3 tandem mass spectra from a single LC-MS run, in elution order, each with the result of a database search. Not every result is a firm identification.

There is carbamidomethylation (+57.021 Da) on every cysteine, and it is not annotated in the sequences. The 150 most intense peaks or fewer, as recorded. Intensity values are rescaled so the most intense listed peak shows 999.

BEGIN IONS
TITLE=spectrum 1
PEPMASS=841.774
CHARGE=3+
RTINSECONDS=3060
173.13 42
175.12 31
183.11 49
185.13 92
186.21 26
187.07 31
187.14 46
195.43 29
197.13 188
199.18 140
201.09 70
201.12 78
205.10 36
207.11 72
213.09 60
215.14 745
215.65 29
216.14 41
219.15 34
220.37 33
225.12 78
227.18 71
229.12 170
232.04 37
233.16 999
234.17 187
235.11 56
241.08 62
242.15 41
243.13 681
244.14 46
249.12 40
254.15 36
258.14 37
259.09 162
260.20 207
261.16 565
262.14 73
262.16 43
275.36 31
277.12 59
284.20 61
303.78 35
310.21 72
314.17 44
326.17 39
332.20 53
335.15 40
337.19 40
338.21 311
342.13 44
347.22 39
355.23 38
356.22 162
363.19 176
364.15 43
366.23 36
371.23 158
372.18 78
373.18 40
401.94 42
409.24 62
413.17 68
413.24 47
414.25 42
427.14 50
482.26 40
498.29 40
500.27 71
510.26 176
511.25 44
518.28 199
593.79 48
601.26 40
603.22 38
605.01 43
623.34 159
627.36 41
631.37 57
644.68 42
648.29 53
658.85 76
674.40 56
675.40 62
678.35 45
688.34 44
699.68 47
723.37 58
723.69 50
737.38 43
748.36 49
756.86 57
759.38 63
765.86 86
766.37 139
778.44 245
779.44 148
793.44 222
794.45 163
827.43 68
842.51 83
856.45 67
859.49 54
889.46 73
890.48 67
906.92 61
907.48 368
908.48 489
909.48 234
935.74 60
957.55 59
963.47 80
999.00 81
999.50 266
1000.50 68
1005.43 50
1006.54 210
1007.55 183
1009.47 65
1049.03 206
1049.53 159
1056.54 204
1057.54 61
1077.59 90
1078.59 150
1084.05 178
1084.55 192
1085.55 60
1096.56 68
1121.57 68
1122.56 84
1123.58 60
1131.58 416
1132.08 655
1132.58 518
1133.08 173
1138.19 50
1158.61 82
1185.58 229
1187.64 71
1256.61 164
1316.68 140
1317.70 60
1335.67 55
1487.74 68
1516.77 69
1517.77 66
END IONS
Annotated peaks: 260.20 (y2), 518.28 (y4), 631.37 (y5), 778.44 (y6), 907.48 (y7), 1006.54 (y8), 1077.59 (y9), 1335.67 (y11), 1131.58 (y20(2+)), 261.16 (b2), 332.20 (b3), 674.40 (b6), 957.55 (b9), 1187.64 (b11), 1316.68 (b12), 658.85 (b12(2+)), 723.37 (b13(2+)), 1516.77 (b14), 371.23 (y3-18), 500.27 (y4-18), 889.46 (y7-18), 1122.56 (y20-18(2+)), 233.16 (a2), 258.14 (int ASV), 372.18 (int IEE), 414.25 (int ASVR), 234.17 (a2 isotope), 262.16 (b2 isotope), 675.40 (b6 isotope), 779.44 (y6 isotope), 1007.55 (y8 isotope), 1078.59 (y9 isotope), 1132.08 (y20(2+) isotope), 1132.58 (y20(2+) 2nd isotope), 1133.08 (y20(2+) 3rd isotope), 1517.77 (b14 isotope)
Proposed peptide: FIASVRPVSTEEEAVEFIEELK picked at isotope +1
Posterior probability: 99%
Chemical formula: C114H180N26O38; Calculated mass: 2521.2952 Da; Order taken from the database: F1-I2, S4-R6, P7-S9, T10-E11, L21-K22

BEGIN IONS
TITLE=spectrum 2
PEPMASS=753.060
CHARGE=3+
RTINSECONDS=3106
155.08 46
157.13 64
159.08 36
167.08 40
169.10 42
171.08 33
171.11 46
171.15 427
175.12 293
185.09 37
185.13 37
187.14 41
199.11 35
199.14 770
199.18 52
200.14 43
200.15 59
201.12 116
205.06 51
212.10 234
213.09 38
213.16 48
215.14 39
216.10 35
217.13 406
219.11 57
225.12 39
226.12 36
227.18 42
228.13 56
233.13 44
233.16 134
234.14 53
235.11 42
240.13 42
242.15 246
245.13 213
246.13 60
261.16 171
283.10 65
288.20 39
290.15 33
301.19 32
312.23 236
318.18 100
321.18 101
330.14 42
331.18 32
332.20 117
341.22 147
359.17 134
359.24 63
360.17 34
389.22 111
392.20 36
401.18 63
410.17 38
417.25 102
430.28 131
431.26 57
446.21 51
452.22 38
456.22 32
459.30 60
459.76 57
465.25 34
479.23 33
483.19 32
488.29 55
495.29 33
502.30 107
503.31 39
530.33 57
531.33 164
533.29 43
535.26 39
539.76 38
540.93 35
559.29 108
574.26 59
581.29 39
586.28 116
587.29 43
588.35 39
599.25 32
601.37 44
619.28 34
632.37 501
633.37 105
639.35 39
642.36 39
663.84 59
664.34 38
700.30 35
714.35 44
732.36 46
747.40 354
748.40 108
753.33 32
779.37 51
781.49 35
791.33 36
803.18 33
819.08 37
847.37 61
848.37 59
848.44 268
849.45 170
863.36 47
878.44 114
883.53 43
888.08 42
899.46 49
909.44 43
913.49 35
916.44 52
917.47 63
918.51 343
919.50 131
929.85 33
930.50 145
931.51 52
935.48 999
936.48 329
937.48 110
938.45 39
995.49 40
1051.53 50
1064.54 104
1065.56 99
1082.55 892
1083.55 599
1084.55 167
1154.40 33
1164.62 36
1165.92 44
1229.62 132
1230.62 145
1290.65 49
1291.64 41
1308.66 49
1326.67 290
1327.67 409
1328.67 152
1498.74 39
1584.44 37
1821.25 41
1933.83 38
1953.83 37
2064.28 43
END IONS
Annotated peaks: 175.12 (y1), 288.20 (y2), 359.24 (y3), 430.28 (y4), 531.33 (y5), 632.37 (y6), 747.40 (y7), 848.44 (y8), 935.48 (y9), 1082.55 (y10), 1229.62 (y11), 1326.67 (y12), 663.84 (y12(2+)), 199.14 (b2), 312.23 (b3), 459.30 (b4), 530.33 (b5), 601.37 (b6), 930.50 (b10), 917.47 (y9-18), 1064.54 (y10-18), 1308.66 (y12-18), 171.15 (a2), 157.13 (int AL-28), 159.08 (int GT), 185.13 (int AL), 212.10 (int NP), 213.16 (int VI), 216.10 (int GTG), 217.13 (int PF-28), 219.11 (int FA), 233.16 (int IF-28), 235.11 (int FS), 245.13 (int PF), 261.16 (int IF), 290.15 (int FAA), 330.14 (int GTGN), 332.20 (int IFA), 359.17 (int NPF), 392.20 (int PFF), 431.26 (int VIFA), 479.23 (int PFFS), 200.15 (b2 isotope), 246.13 (int PF isotope), 360.17 (int NPF isotope), 633.37 (y6 isotope), 664.34 (y12(2+) isotope), 748.40 (y7 isotope), 849.45 (y8 isotope), 931.51 (b10 isotope), 936.48 (y9 isotope), 937.48 (y9 2nd isotope), 1083.55 (y10 isotope), 1084.55 (y10 2nd isotope), 1230.62 (y11 isotope), 1327.67 (y12 isotope), 1328.67 (y12 2nd isotope)
Proposed peptide: VVIFAAGTGNPFFSTDTTAALR picked at isotope +1
Posterior probability: 99%
Chemical formula: C103H158N26O31; Calculated mass: 2255.1586 Da; Order taken from the database: G7-N10

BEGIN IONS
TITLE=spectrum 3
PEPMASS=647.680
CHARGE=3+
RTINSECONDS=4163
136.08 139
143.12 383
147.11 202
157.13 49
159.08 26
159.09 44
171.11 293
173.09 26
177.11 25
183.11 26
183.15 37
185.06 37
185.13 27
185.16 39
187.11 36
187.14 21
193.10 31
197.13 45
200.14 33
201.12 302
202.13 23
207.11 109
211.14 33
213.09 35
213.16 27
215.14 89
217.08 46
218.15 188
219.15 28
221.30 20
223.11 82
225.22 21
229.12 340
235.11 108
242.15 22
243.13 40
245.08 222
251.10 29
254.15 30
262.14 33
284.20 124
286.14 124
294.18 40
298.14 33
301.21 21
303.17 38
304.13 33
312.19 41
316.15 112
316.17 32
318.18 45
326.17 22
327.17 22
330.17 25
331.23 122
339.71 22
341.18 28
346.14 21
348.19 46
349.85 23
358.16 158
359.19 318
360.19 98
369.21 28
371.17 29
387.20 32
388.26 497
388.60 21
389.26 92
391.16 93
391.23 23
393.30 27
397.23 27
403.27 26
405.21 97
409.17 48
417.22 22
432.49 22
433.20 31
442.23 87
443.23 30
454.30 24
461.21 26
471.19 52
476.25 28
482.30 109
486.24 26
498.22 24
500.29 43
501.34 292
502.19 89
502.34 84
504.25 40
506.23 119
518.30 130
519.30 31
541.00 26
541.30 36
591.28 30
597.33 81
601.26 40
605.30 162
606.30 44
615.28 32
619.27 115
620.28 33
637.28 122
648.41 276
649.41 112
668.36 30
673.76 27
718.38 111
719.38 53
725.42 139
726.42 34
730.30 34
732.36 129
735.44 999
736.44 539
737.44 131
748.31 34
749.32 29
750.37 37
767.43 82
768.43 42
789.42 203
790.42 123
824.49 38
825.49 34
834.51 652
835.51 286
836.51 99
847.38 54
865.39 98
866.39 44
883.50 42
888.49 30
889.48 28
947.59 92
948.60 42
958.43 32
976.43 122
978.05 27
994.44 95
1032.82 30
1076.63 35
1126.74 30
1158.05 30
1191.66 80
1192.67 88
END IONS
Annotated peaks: none made
Proposed peptide: unassigned

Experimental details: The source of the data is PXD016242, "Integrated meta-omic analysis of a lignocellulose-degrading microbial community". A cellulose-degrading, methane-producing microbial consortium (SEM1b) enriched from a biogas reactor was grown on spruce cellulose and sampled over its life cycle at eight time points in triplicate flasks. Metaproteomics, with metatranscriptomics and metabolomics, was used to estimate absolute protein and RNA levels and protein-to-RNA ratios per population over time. Experimental condition: organism: SEM1b microbial consortium (Ruminiclostridium thermocellum, Coprothermobacter proteolyticus, Methanothermobacter thermautotrophicus and others); material: cells from culture; medium: spruce cellulose medium; time: 13 h. Protease for the digest: trypsin. Spectra were acquired by HCD fragmentation; the instrument was Q Exactive.